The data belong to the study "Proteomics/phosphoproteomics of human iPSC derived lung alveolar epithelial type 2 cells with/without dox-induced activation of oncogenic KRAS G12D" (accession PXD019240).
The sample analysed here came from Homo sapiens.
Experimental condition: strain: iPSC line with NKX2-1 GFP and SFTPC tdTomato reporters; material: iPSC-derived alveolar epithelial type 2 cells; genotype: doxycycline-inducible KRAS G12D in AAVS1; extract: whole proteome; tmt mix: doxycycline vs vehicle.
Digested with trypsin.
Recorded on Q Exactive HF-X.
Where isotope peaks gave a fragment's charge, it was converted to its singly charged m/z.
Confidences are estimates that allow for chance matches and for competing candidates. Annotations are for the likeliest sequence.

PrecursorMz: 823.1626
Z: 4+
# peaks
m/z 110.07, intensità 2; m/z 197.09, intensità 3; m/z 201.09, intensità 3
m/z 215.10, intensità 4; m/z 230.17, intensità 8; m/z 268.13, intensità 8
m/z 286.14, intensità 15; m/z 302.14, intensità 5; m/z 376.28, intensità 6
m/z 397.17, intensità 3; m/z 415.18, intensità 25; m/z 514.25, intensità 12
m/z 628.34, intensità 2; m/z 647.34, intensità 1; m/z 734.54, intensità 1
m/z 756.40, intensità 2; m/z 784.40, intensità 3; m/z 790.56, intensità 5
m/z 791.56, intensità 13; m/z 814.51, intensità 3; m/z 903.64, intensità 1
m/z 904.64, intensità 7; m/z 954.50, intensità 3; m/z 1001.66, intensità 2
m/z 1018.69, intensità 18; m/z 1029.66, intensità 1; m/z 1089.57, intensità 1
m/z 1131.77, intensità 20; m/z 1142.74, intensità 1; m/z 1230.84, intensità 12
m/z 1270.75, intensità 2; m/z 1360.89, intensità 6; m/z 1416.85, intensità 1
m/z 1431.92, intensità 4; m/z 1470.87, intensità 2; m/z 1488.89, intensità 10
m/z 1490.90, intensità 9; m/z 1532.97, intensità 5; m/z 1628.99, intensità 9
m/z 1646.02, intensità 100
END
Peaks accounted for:
230.17,intact tag
954.50,b7
784.40,b5
756.40,a5
110.07,Imm-H
647.34,b4
Shortlist:
* (+229.16)-SC(+57.02)LGHLGYLGYPTLC(+57.02)EQDQAHAITVTR	60%
Measured neutral mass: 3288.621 Da